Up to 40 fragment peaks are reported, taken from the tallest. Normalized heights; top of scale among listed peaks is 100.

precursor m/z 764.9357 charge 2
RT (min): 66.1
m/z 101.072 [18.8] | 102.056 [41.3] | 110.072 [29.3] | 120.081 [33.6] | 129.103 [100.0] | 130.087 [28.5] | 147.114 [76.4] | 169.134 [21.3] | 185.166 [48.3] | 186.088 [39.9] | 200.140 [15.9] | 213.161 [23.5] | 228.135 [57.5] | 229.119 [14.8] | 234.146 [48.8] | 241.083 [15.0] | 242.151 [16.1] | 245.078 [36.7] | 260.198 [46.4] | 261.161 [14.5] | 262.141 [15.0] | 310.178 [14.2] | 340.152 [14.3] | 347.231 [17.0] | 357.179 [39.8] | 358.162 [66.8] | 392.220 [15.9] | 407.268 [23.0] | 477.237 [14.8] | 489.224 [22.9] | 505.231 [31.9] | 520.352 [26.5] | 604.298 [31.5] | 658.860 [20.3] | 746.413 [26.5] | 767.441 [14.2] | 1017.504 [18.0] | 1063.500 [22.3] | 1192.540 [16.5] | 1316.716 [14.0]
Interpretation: VLGEEGKDIQIISK
Est. probability: 0.90
Modified residues: none
Calculated monoisotopic mass: 1527.8508 Da
Bond coverage: 4 of 13
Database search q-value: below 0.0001
Taxon: Candida albicans
Annotated peaks: 101.072 = Q immonium, 102.056 = E immonium, 129.103 = y1-18, 130.087 = y1-17, 147.114 = y1, 185.166 = a2, 213.161 = b2, 234.146 = y2, 347.231 = y3, 357.179 = internal DIQ, 658.860 = y12(2+), 1316.716 = y12

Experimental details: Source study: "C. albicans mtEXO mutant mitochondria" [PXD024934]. This one is from Candida albicans. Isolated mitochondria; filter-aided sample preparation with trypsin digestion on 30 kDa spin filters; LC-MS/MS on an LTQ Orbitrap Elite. Recorded for this sample: material: isolated mitochondria; extract: FASP trypsin digest. Proteins were digested with trypsin. Which instrument and fragmentation? LTQ Orbitrap Elite and HCD.